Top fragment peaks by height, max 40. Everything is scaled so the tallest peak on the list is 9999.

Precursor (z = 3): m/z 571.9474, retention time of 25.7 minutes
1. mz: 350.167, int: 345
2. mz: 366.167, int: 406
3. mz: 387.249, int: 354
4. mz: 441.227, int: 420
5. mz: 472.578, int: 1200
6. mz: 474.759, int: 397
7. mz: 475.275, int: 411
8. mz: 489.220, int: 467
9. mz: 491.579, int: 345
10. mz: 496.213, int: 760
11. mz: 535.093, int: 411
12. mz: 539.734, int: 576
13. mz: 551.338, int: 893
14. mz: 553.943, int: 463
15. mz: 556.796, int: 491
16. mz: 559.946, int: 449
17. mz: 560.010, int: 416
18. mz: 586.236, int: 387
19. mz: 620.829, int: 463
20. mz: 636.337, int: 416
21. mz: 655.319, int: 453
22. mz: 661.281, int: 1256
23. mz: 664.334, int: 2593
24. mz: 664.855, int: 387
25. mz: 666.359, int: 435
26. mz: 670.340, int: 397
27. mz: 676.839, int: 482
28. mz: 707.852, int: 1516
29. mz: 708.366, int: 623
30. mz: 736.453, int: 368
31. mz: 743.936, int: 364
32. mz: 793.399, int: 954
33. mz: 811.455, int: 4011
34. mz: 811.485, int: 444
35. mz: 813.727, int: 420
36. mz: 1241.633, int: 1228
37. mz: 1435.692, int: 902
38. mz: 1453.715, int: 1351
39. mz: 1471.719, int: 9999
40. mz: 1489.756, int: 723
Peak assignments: 551.338 = y4, 811.455 = y6 +PY, 474.759 = y7^2 +H, 664.334 = y10^2 +SEY, 707.852 = y11^2 +S, 1471.719 = y12 +G, 1453.715 = y12-18
Candidate: ELGSSEYHPYFTKR
How sure: fairly high, 90%
Calculated mass: 1712.8158 Da; Precursor error: +2.6 ppm; Backbone bonds with an ion: 6 of 13; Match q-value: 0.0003; Observed mass: 1712.820 Da; Residues the ladder does not order: E1-L2, S5-Y7, P9-Y10, F11-R14

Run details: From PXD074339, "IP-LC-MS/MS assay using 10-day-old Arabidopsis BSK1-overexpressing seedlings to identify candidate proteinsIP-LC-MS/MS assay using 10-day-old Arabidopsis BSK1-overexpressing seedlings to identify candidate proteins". The sample was taken from Arabidopsis thaliana. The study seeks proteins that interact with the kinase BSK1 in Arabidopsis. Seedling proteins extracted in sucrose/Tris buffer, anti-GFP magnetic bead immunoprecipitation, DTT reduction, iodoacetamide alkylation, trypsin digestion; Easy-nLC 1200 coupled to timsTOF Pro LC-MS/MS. The sample: material: seedlings; time: 10 days; extract: anti-GFP immunoprecipitation. The digestion used trypsin. Fragmentation by CID; spectra measured on timsTOF Pro.